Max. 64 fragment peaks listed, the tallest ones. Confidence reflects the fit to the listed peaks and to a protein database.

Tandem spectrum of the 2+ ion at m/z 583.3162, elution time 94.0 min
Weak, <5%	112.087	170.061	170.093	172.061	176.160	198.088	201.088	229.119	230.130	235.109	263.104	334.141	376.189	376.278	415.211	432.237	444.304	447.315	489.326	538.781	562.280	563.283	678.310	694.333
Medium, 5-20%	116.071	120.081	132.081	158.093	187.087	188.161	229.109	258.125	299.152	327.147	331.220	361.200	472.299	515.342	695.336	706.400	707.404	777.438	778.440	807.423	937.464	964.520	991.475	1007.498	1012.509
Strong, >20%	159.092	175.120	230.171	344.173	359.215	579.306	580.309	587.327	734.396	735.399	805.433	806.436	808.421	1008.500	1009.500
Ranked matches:
- [TMT6plex]-ELDFAWR | 0.99
Modified residues: a TMT 6/10/11-plex tag on the N-terminus; Monoisotopic mass: 1164.6130 Da; Matched intensity: 53%; Cleavages seen: 6 of 6; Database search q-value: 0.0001; Protein: Bifunctional purine biosynthesis protein PurH (purH, B8FP05); Observed mass: 1164.618 Da
What each peak is: imm. R-NH3 at 112.087, imm. F at 120.081, y1-NH3 at 158.093, imm. W at 159.092, y1 at 175.120, internal-LD at 229.119, internal-AW-CO at 230.130, cleaved tag at 230.171, internal-DF-CO at 235.109, internal-AW at 258.125, internal-DF at 263.104, a1 at 331.220, internal-DFA at 334.141, y2-NH3 at 344.173, b1 at 359.215, y2 at 361.200, internal-LDF at 376.189, y3-NH3 at 415.211, y3 at 432.237, a2 at 444.304, b2 at 472.299, y4-NH3 at 562.280, y4 at 579.306, b3 at 587.327, y5 at 694.333, a4 at 706.400, b4 at 734.396, a5 at 777.438, b5 at 805.433, y6 at 807.423

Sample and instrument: The sample derives from Desulfitobacterium hafniense DCB-2. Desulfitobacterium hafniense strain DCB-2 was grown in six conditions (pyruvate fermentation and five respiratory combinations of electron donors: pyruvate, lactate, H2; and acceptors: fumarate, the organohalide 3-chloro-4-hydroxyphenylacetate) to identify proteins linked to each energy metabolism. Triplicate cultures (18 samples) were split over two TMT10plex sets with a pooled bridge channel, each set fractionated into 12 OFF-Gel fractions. Conditions of this sample: strain: DCB-2; material: cells; extract: OFF-Gel peptide fraction; fraction: 01. The enzyme used for digestion was trypsin. Measured on Orbitrap Fusion Lumos (HCD).